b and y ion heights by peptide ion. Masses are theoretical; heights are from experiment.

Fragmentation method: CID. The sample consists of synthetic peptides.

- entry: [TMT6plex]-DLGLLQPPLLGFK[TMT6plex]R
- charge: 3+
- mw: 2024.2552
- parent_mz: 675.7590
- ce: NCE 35
        mz          I      label
   345.197         21        b1+
   368.737          3       y4++
   425.279          3       y5++
   458.281          8        b2+
   481.821          2       y6++
   515.303         17        b3+
   530.347         11       y7++
   532.377          2        y2+
   578.874        100       y8++
   628.387         65        b4+
   642.903         12       y9++
   699.445         12      y10++
   736.467         14        y4+
   741.471         43        b5+
   755.987          5      y11++
   784.498         31      y12++
   841.040         22      y13++
   849.551          9        y5+
   869.529         80        b6+
   926.079         21      b13++
   962.635          4        y6+
  1059.688         19        y7+
  1156.740         42        y8+
  1176.719          1        b9+
  1284.799          2        y9+
  1397.883          2       y10+

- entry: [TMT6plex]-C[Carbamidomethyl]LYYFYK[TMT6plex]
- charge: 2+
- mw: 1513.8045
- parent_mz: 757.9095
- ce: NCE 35
        mz          I      label
   376.276         34        y1+
   390.201         64        b1+
   503.285         58        b2+
   539.339         61        y2+
   666.348         87        b3+
   686.407         80        y3+
   829.412         62        b4+
   849.471        100        y4+
   976.480         52        b5+
  1012.534         91        y5+
  1125.618         54        y6+
  1139.543         24        b6+

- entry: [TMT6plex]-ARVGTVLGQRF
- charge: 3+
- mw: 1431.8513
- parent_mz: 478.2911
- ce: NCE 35
        mz          I      label
   166.086          6        y1+
   229.158         11       b2++
   278.692          1       b3++
   301.207          2        b1+
   307.203          4       b4++
   310.679          4       y5++
   322.187          2        y2+
   357.727         11       b5++
   360.214          6       y6++
   407.261         19       b6++
   439.248          1       y8++
   450.246         16        y3+
   457.308          6        b2+
   463.803        100       b7++
   492.314         17       b8++
   507.267         48        y4+
   556.377         57        b3+
   566.833          6      y10++
   613.398          2        b4+
   620.352         43        y5+
   634.393         18      b10++
   719.420         12        y6+
   813.514          4        b6+
   820.468          2        y7+
   877.489          2        y8+
   976.557          2        y9+
   983.620          1        b8+

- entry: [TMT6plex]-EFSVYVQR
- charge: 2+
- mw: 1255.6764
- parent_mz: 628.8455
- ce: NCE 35
        mz          I      label
   303.178          4        y2+
   332.692          2       y5++
   359.213         37        b1+
   402.246          9        y3+
   506.281         19        b2+
   565.309         20        y4+
   593.313         27        b3+
   664.378         20        y5+
   692.382         71        b4+
   751.410         30        y6+
   855.445        100        b5+
   898.478         65        y7+
   954.513         58        b6+
  1082.572         31        b7+

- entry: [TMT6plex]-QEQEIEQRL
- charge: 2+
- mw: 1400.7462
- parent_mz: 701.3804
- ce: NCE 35
        mz          I      label
   358.229         16        b1+
   416.262         59        y3+
   458.248          5       y7++
   487.271         27        b2+
   545.304         11        y4+
   615.330         20        b3+
   635.833         80       b8++
   658.388         36        y5+
   744.373         66        b4+
   787.431          7        y6+
   857.457         41        b5+
   915.489         20        y7+
   986.499        100        b6+
  1044.532         18        y8+
  1114.558         11        b7+

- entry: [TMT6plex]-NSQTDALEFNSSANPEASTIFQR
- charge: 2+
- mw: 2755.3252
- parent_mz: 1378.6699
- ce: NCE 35
        mz          I      label
   431.245          3        b2+
   450.246          5        y3+
   559.304          9        b3+
   563.330          4        y4+
   660.351          8        b4+
   664.378          5        y5+
   751.410         11        y6+
   775.378        100        b5+
   822.447         30        y7+
   846.415         28        b6+
   951.489          4        y8+
   959.500         32        b7+
  1048.542         74        y9+
  1088.542         44        b8+
  1162.585         25       y10+
  1163.551          9      y21++
  1233.622         14       y11+
  1235.611         19        b9+
  1320.654         15       y12+
  1349.653         14       b10+
  1407.686         19       y13+
  1436.686          7       b11+
  1521.729         24       y14+
  1523.718          6       b12+
  1594.755         10       b13+
  1668.798         40       y15+
  1708.798         41       b14+
  1797.840         24       y16+
  1910.924         11       y17+
  1934.893         10       b16+
  1981.961         56       y18+

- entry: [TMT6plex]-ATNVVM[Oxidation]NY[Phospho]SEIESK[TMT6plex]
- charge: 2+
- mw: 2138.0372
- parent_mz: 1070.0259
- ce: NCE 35
        mz          I      label
   301.207          2        b1+
   376.276         30        y1+
   402.255         17        b2+
   463.308         70        y2+
   516.298         50        b3+
   592.350         43        y3+
   615.366         85        b4+
   705.434         42        y4+
   713.312          5       y9++
   714.435        100        b5+
   762.846          4      y10++
   812.381          4      y11++
   834.477         12        y5+
   861.470         21        b6+
   869.402          6      y12++
   919.926          6      y13++
   921.509         33        y6+
   975.513         24        b7+
  1164.539         22        y7+
  1218.543         11        b8+
  1278.582         31        y8+
  1305.575          4        b9+
  1425.617         39        y9+
  1434.617         14       b10+
  1524.685         30       y10+
  1547.701         14       b11+
  1623.754         10       y11+
  1676.744         18       b12+
  1737.797          8       y12+
  1763.776          2       b13+
  1838.844          6       y13+

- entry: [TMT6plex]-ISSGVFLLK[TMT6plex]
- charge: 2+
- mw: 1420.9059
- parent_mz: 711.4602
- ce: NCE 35
        mz          I      label
   343.254         42        b1+
   375.260          3       y4++
   376.276         64        y1+
   430.286         21        b2+
   489.360         56        y2+
   517.318         17        b3+
   574.340         32        b4+
   602.444         39        y3+
   673.408         62        b5+
   749.512         69        y4+
   820.477         49        b6+
   848.581         14        y5+
   905.602         34        y6+
   933.561         54        b7+
   992.634         29        y7+
  1046.645         45        b8+
  1079.666        100        y8+